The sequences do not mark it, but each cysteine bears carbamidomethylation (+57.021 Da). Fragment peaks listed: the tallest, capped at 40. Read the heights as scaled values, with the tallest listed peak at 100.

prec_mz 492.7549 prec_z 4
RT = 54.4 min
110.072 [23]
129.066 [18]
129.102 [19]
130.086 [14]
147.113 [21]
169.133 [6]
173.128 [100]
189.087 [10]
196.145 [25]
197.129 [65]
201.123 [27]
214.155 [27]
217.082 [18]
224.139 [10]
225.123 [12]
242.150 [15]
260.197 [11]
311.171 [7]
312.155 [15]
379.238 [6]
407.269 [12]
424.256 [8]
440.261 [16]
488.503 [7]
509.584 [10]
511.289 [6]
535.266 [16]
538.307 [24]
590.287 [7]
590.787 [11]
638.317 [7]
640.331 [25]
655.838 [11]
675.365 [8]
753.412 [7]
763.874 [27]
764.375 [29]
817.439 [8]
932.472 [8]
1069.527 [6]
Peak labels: 147.113 y1 +K; 260.197 y2 +I; 407.269 y3 +F; 538.307 y4 +M; 675.365 y5 +H; 817.439 y7 +AA; 932.472 y8 +D; 1069.527 y9 +H; 535.266 y9++; 655.838 y11++ +LQ; 763.874 y13++ +SQ(deam); 509.584 y13+++; 242.150 b2 +QI; 129.102 y1-H2O; 130.086 y1-NH3; 590.287 y10-H2O++; 590.787 y10-NH3++; 224.139 b2-H2O; 225.123 b2-NH3; 311.171 b3-H2O; 312.155 b3-NH3; 424.256 b4-H2O; 511.289 b5-H2O; 640.331 b6-H2O; 753.412 b7-H2O; 638.317 b12-H2O++; 214.155 a2; 488.503 precursor-NH3++++; 173.128 internal IS-CO; 189.087 internal SQ(deam)-CO; 201.123 internal IS; 217.082 internal SQ(deam); 110.072 Imm-H; 764.375 y13++ M+1
Top candidate: QISLSQ(deam)LQHDAAHMFIK
Certainty: 95%
Could also be: QISLSQLQ(deam)HDAAHMFIK - 5%
Mods: deamidation on Q6; Formula: C87H138N24O26S; Calculated monoisotopic mass: 1966.9935 Da; Backbone bonds with an ion: 11 of 16; Protein: Disintegrin and metalloproteinase domain-containing protein 21 (ADAM21, Q9UKJ8); Species: Homo sapiens; Neutral mass: 1966.990 Da; Order taken from the database: Q1-I2, S3-L4, S5-Q6, L7-Q8

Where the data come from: Derived from Homo sapiens. The sample was digested using trypsin. These are HCD spectra.